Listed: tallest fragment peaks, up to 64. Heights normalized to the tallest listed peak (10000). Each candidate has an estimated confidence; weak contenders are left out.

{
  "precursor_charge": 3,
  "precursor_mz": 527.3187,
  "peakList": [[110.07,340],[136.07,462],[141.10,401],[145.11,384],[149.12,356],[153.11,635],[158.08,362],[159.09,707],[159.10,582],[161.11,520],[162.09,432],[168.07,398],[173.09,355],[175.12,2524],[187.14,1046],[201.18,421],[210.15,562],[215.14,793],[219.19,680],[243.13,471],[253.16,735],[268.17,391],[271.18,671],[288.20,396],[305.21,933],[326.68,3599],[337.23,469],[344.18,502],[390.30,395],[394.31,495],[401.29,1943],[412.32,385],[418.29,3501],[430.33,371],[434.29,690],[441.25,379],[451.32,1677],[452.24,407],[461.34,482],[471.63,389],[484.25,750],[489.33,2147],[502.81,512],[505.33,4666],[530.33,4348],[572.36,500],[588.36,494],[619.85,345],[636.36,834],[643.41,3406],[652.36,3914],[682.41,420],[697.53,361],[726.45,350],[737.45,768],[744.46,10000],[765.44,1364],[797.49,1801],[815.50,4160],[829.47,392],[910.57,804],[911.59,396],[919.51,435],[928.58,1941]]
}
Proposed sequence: [+304.2054]-LAM[+31.9898]LATLELLR
Certainty: 0.90
Chemical formula: C63[13C]7H126N17[15N]O20S; Error: +1.3 ppm; Share of listed intensity explained: 64%; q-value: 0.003; Observed mass: 1578.934 Da
Ions assigned: [(175.12, "y1"), (288.20, "y2"), (401.29, "y3"), (530.33, "y4"), (643.41, "y5"), (744.46, "y6"), (815.50, "y7"), (928.58, "y8"), (418.29, "b1"), (489.33, "b2"), (652.36, "b3"), (765.44, "b4"), (271.18, "y2-NH3"), (726.45, "y6-H2O"), (797.49, "y7-H2O"), (910.57, "y8-H2O"), (919.51, "b6-H2O"), (390.30, "a1"), (461.34, "a2"), (173.09, "int. AT"), (187.14, "int. TL-CO"), (215.14, "int. TL"), (243.13, "int. LE"), (344.18, "int. TLE"), (305.21, "whole tag")]

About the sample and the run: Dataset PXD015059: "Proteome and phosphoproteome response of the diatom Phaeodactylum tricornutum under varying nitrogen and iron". The sample was obtained from Phaeodactylum tricornutum. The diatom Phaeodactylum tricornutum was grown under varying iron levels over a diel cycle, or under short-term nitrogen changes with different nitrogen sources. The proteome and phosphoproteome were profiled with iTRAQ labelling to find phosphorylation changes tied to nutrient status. Sample details: material: cells. Cleaved with trypsin. Instrument | LTQ Orbitrap Velos.